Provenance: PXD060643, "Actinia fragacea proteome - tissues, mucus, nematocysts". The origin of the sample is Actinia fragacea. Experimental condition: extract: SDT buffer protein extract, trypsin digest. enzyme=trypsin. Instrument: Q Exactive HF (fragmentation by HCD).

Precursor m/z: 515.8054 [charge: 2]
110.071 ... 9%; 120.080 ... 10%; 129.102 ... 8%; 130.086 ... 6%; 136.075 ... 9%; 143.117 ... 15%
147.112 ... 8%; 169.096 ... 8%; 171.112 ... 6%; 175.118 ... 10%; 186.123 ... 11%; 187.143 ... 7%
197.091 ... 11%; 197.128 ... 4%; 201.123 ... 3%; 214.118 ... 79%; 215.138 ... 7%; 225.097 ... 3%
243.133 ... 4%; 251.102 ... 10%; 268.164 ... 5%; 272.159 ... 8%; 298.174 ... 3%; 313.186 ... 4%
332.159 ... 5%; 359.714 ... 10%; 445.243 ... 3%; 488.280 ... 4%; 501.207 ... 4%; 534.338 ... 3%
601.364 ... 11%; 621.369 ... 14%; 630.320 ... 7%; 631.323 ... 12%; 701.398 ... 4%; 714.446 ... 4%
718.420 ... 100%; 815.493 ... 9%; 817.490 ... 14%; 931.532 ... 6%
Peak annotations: 120.080 is immonium F; 175.118 is y1; 186.123 is a2; 197.091 is b2-NH3; 197.128 is int VP; 214.118 is b2; 313.186 is b3; 332.159 is int PSF; 359.714 is y6++; 445.243 is int PSFI; 534.338 is y4; 621.369 is y5; 701.398 is y6-NH3; 718.420 is y6; 817.490 is y7; 931.532 is y8
Peptide call: VNVPSFIVR
Probability: 99%
Modified residues: none | Calculated monoisotopic mass: 1029.5971 Da | Precursor mass error: -0.8 ppm | Share of listed intensity explained: 63% | Bond coverage: 6 of 8 | From protein: Small ribosomal subunit protein uS4 (LOC116298880, A0A6P8I5V0) | Termini: one end was not made by the enzyme